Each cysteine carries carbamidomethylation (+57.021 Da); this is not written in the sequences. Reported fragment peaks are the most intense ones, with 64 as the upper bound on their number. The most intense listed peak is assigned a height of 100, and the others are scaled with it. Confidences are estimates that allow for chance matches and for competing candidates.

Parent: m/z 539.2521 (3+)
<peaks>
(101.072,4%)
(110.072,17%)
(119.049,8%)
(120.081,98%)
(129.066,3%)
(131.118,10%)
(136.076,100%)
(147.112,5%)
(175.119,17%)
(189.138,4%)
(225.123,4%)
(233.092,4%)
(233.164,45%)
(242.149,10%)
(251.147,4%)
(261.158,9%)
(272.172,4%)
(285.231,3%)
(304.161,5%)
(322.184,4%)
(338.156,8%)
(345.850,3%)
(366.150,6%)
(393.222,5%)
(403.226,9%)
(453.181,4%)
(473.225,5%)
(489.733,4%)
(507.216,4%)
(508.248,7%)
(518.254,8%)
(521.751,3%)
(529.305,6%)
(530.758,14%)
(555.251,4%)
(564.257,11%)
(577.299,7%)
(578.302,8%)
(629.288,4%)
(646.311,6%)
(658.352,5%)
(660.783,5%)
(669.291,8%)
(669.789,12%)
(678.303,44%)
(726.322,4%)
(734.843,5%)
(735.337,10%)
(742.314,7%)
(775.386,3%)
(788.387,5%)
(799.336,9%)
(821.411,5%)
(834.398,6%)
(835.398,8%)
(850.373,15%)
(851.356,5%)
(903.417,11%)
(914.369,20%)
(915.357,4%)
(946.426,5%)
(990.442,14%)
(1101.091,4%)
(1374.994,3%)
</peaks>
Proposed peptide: FLGGNHSDAAQDVER
Probability correct: 99%
Runners-up: none
Calculated monoisotopic mass: 1614.7386 Da
Mass error: -2.6 ppm
Explained intensity: 49%
Backbone bonds with an ion: 11 of 14
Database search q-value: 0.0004
From protein: Imidazole glycerol phosphate synthase hisHF (LOC112291012, A9S2M5)
Taxon: Physcomitrium patens
Peaks accounted for:
<peaks>
(101.072,4%) imm Q
(110.072,17%) imm H
(119.049,8%) unassigned
(120.081,98%) imm F
(129.066,3%) unassigned
(131.118,10%) unassigned
(136.076,100%) unassigned
(147.112,5%) unassigned
(175.119,17%) y(1)+
(189.138,4%) unassigned
(225.123,4%) unassigned
(233.092,4%) unassigned
(233.164,45%) a(2)+
(242.149,10%) unassigned
(251.147,4%) unassigned
(261.158,9%) b(2)+
(272.172,4%) unassigned
(285.231,3%) unassigned
(304.161,5%) y(2)+
(322.184,4%) unassigned
(338.156,8%) unassigned
(345.850,3%) unassigned
(366.150,6%) int(GGNH)
(393.222,5%) unassigned
(403.226,9%) y(3)+
(453.181,4%) unassigned
(473.225,5%) unassigned
(489.733,4%) unassigned
(507.216,4%) unassigned
(508.248,7%) unassigned
(518.254,8%) y(4)+
(521.751,3%) unassigned
(529.305,6%) unassigned
(530.758,14%) unassigned
(555.251,4%) y(10)-H2O++
(564.257,11%) y(10)++
(577.299,7%) unassigned
(578.302,8%) unassigned
(629.288,4%) y(5)-NH3+
(646.311,6%) y(5)+
(658.352,5%) unassigned
(660.783,5%) unassigned
(669.291,8%) y(13)-H2O++
(669.789,12%) y(13)-NH3++
(678.303,44%) y(13)++
(726.322,4%) y(14)-NH3++
(734.843,5%) y(14)++
(735.337,10%) unassigned
(742.314,7%) unassigned
(775.386,3%) unassigned
(788.387,5%) y(7)+
(799.336,9%) unassigned
(821.411,5%) unassigned
(834.398,6%) unassigned
(835.398,8%) unassigned
(850.373,15%) unassigned
(851.356,5%) unassigned
(903.417,11%) y(8)+
(914.369,20%) unassigned
(915.357,4%) unassigned
(946.426,5%) unassigned
(990.442,14%) y(9)+
(1101.091,4%) unassigned
(1374.994,3%) unassigned
</peaks>

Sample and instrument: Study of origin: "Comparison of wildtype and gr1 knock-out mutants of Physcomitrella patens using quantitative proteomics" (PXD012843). Organism(s): Physcomitrium patens. Sample conditions: material: protonema; treatment: high light; time: 1 h; mixed genotypes: wild type background (plastid roGFP2 sensor line) and gr1 knockout. Protease for the digest: trypsin. For these measurements the instrument was Q Exactive and fragmentation was done by HCD.